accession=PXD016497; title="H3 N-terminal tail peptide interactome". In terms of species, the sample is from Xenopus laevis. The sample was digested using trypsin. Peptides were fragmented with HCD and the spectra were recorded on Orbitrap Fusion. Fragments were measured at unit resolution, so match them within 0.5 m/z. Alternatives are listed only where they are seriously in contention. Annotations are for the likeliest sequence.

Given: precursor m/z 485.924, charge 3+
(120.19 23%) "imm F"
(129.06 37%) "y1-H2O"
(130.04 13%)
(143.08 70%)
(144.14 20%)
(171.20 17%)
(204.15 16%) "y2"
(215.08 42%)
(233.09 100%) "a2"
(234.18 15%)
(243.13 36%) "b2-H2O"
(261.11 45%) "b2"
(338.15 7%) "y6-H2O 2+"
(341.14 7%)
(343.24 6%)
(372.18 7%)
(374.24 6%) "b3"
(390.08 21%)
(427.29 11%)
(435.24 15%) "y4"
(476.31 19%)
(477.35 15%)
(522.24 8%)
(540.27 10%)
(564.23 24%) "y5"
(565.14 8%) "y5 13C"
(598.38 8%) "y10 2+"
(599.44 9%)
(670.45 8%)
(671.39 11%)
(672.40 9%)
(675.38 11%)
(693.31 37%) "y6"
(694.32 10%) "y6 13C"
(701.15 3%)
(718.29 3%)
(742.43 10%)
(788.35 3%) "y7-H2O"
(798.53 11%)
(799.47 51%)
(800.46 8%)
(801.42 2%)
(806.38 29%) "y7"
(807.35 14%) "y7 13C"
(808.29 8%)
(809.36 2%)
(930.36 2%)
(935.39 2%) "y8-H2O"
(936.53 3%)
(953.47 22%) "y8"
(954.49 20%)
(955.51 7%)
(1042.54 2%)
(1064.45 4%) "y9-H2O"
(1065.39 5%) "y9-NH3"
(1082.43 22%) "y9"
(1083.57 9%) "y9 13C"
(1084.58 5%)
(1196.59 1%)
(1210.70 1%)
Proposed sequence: LFLEFLEECKGK
Assignment confidence: 99%
Other possibilities: none found
Mods: none | Formula: C68H106N14O19S | Share of listed intensity explained: 51% | Cleavages seen: 8 of 11 | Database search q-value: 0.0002